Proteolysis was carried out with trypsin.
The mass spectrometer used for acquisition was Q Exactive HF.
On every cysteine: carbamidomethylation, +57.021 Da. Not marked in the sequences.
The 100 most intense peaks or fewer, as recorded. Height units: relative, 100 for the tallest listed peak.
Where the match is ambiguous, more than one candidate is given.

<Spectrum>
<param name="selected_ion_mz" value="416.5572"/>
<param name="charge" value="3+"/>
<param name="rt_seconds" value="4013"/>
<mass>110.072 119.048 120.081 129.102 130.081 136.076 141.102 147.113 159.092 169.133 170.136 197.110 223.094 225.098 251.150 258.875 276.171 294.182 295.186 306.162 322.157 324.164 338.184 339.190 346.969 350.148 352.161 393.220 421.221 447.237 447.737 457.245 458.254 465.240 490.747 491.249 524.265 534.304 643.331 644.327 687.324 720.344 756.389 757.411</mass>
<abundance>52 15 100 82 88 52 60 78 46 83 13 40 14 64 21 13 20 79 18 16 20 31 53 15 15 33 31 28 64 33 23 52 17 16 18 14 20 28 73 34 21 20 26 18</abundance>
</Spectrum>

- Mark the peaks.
  147.113 [y1 +K], 294.182 [y2 +F], 457.245 [y3 +Y], 643.331 [y4 +W], 447.237 [y6 2+ +HI], 129.102 [y1-H2O], 276.171 [y2-H2O], 141.102 [a2], 225.098 [int(SH)], 251.150 [int(HI)], 322.157 [int(WY-CO)], 338.184 [int(SHI)], 350.148 [int(WY)], 421.221 [int(PVSH)], 524.265 [int(SHIW)], 534.304 [int(PVSHI)], 110.072 [imm(H)], 120.081 [imm(F)], 136.076 [imm(Y)], 159.092 [imm(W)], 295.186 [y2 isotope], 339.190 [int(SHI) isotope], 447.737 [y6 2+ isotope]

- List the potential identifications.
  1. APVSHIWYFK	99%

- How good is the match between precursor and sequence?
  That is an error of -0.1 ppm, since the calculated m/z is 416.5572.

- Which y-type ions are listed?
  y1, y2, y3, y4 and y6.